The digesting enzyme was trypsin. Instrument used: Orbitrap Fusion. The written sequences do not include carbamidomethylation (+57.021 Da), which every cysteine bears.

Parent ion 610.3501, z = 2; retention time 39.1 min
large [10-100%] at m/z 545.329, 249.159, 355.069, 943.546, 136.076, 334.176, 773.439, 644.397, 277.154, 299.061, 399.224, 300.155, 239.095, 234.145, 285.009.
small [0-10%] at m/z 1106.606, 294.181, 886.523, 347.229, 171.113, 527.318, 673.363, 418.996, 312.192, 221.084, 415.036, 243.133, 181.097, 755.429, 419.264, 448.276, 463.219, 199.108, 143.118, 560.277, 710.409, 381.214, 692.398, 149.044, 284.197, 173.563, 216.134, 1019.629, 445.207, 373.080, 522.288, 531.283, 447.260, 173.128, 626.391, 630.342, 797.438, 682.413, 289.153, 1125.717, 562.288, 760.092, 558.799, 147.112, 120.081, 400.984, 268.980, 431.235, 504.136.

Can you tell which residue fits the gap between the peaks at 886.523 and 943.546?
With a residue mass of 57.021, glycine (G) matches the gap of 57.023.

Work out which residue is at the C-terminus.
Residue: lysine (K).

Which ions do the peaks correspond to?
y1 +K (147.112) | y2 +S (234.145) | y3 +I (347.229) | y4 +T (448.276) | y5 +P (545.329) | y6 +V (644.397) | y7 +E (773.439) | y8 +L (886.523) | y9 +G (943.546) | y10 +Y (1106.606) | b2 +LY (277.154) | b3 +G (334.176) | b4 +L (447.260) | y2-H2O (216.134) | y5-H2O (527.318) | y6-H2O (626.391) | y7-H2O (755.429) | a2 (249.159) | a4 (419.264) | GL-CO internal (143.118) | GL internal (171.113) | PT-H2O internal (181.097) | PT internal (199.108) | LE internal (243.133) | PTI-H2O internal (294.181) | GLE internal (300.155) | PTI internal (312.192) | GLEV internal (399.224) | YGLE internal (463.219) | Imm-Y (136.076)

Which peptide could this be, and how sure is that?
{"LYGLEVPTISK": "strong, 85%", "LYGLEVPTLSK": "very weak, 10%"}
These differ only by I and L, which have the same mass.

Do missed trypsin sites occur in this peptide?
None were missed.

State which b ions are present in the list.
b2, b3 and b4.

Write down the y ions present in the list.
y1, y2, y3, y4, y5, y6, y7, y8, y9 and y10.

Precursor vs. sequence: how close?
We calculate m/z 610.3503, so the error is -0.3 ppm.